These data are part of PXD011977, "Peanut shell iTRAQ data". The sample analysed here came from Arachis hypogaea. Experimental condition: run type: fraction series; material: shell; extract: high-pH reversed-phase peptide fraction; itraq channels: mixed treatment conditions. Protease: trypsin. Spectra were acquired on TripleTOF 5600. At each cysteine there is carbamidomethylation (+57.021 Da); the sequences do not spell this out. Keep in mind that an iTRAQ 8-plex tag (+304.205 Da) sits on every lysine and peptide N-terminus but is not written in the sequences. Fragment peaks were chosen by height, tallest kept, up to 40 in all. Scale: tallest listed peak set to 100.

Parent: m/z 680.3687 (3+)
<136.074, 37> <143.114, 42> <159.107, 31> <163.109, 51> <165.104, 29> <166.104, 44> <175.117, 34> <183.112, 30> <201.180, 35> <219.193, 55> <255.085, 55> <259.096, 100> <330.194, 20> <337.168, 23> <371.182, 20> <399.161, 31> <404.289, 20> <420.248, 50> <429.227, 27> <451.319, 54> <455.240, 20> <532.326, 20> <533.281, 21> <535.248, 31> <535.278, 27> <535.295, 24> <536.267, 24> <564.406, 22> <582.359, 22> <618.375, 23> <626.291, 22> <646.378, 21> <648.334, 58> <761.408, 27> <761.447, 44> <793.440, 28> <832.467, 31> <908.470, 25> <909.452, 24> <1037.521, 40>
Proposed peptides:
1. DDILAAVEN[+0.9840]FLNLMR [near certain]
Formula: C83[13C]7H147N22[15N]O28S | Theoretical neutral mass: 2038.0712 Da | Mass error: +6.4 ppm | Share of listed intensity explained: 22% | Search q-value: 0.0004 | Taxon: Arachis hypogaea | Precursor neutral mass: 2038.084 Da
Assigned peaks: 175.117 -> y1 | 420.248 -> b1 | 533.281 -> y4 | 646.378 -> y5 | 761.447 -> b4 | 793.440 -> y6 | 832.467 -> b5 | 908.470 -> y7 | 1037.521 -> y8